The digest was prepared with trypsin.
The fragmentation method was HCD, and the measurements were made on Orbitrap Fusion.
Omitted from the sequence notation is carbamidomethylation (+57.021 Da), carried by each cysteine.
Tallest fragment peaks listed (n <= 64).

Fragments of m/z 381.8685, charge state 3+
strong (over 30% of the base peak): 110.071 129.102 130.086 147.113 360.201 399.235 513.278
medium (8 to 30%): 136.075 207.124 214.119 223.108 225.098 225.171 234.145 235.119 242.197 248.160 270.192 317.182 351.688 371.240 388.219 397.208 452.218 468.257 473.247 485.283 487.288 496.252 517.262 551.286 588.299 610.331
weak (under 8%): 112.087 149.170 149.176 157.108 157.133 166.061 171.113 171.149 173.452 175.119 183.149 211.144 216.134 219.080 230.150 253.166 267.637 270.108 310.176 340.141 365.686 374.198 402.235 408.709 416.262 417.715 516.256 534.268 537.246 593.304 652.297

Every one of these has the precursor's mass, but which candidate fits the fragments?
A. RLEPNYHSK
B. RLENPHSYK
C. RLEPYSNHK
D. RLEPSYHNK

Which one? B, RLENPHSYK.

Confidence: 0.99
Labelled peaks:
mz,ion
147.113,y(1)
310.176,y(2)
397.208,y(3)
534.268,y(4)
267.637,y(4)²⁺
270.192,b(2)
399.235,b(3)
513.278,b(4)
610.331,b(5)
374.198,b(6)²⁺
417.715,b(7)²⁺
129.102,y(1)-H2O
130.086,y(1)-NH3
516.256,y(4)-H2O
253.166,b(2)-NH3
496.252,b(4)-NH3
593.304,b(5)-NH3
365.686,b(6)-NH3²⁺
408.709,b(7)-H2O²⁺
242.197,a(2)
371.240,a(3)
485.283,a(4)
207.124,int PH-CO
225.098,int HS
235.119,int PH
110.071,imm(H)
112.087,imm(R-NH3)
136.075,imm(Y)